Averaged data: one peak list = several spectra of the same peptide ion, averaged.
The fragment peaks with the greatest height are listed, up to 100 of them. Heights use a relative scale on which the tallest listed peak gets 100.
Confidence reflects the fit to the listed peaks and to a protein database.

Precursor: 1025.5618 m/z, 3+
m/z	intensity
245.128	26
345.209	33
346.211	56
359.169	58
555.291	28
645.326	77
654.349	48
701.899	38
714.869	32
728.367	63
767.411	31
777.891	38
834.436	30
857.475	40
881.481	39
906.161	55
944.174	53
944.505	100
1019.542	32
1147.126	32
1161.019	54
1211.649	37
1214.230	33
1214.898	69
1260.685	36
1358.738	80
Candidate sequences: {"MLNPVVEALRPIAEINIESQVLYHTPK": "strong"}
Mods: none; Elemental formula: C139H228N36O40S; Theoretical neutral mass: 3073.6634 Da
Assignments: b(2) 245.128; y(3) 345.209; b(3) 359.169; b(5) 555.291; y(5) 645.326; b(6) 654.349; y(12)(2+) 714.869; b(14)(2+) 767.411; y(7) 857.475; y(24)(3+) 906.161; y(25)(3+) 944.174; y(25)(3+)+i 944.505; prec-18(3+) 1019.542; y(22)(2+) 1260.685; y(24)(2+) 1358.738

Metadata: Source organism: Zea mays. The peptide ions were fragmented by CID.